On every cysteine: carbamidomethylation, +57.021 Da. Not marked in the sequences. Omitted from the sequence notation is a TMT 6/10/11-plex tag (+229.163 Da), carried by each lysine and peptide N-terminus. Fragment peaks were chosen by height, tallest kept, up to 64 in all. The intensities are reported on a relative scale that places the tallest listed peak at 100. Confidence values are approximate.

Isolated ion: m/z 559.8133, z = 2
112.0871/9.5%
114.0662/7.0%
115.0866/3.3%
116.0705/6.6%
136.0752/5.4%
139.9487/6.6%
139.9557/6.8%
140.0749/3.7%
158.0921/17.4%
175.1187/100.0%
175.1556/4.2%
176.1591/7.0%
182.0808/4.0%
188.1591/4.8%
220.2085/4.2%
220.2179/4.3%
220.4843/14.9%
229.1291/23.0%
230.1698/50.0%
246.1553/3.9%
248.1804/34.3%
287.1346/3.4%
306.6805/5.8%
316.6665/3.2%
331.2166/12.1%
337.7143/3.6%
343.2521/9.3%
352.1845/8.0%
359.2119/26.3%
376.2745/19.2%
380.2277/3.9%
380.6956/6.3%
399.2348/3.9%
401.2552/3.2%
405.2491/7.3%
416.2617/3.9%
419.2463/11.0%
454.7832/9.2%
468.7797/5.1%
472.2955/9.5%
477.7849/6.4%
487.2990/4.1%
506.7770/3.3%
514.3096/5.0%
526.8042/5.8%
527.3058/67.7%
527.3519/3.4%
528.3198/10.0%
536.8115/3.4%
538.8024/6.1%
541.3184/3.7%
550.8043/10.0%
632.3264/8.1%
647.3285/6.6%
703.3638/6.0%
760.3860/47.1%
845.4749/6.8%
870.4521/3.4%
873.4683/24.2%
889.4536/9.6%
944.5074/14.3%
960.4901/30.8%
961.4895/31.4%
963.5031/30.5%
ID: ELCAGLAR (prob. 99%)
Theoretical neutral mass: 1117.6117 Da | Precursor mass error: +0.3 ppm | Explained intensity: 47% | Cleavages seen: 7 of 7 | Species: Oceanidesulfovibrio marinus | Residues the ladder does not order: none
Interpreted peaks: 112.0871: R-NH3 immonium, 158.0921: y1-NH3, 175.1187: y1, 229.1291: y2-NH3, 230.1698: intact tag, 246.1553: y2, 331.2166: a1, 359.2119: b1, 399.2348: y4-NH3, 416.2617: y4, 472.2955: b2, 487.2990: y5, 550.8043: precursor-H2O^2+, 632.3264: b3, 647.3285: y6, 703.3638: b4, 760.3860: b5, 845.4749: a6, 873.4683: b6, 944.5074: b7

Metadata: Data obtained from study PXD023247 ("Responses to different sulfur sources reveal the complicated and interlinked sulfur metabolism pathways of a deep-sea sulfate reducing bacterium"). The sample was taken from Oceanidesulfovibrio marinus. Experimental condition: run type: fraction series; strain: CS1; material: cells. Protein digestion was performed with trypsin. Run on Q Exactive Plus, fragmented with HCD.